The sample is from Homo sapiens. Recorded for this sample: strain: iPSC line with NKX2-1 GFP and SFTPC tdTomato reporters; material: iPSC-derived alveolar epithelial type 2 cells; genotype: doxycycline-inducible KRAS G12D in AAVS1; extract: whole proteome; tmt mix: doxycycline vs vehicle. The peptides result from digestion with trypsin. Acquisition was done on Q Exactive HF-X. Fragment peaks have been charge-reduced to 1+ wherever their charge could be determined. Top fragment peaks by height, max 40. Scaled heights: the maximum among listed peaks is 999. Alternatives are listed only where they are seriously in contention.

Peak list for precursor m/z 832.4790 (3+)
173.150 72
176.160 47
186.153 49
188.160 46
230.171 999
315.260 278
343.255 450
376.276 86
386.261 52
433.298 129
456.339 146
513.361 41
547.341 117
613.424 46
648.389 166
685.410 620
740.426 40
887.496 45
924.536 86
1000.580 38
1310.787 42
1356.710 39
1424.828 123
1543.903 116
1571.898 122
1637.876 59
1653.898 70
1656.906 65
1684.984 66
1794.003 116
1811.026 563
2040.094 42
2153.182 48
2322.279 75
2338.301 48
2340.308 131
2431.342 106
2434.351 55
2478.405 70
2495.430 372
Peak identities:
- cleaved tag, 230.171
- a1, 315.260
- b1, 343.255
- y1, 376.276
- y2, 433.298
- b2, 456.339
- b3, 513.361
- y3, 547.341
- y4, 648.389
- b5, 685.410
- PK(tmt)GNN internal, 740.426
- PK(tmt)GNNF internal, 887.496
- y6, 924.536
- b9, 1310.787
- y10, 1356.710
- b10, 1424.828
- a11, 1543.903
- b11, 1571.898
- b12, 1684.984
- y12-NH3, 1794.003
- y12, 1811.026
- y15, 2040.094
- y16, 2153.182
- p, 2495.430
Match: (tmt)-IIGGDPK(tmt)GNNFLYTNGK(tmt)
How sure: 0.99
Modifications: a TMT 6/10/11-plex tag on the N-terminus, a TMT 6/10/11-plex tag on K7 and a TMT 6/10/11-plex tag on K17; Elemental formula: C105[13C]12H186N25[15N]3O31; Calculated mass: 2494.4152 Da; Precursor error: -0.0 ppm; Taxon: Homo sapiens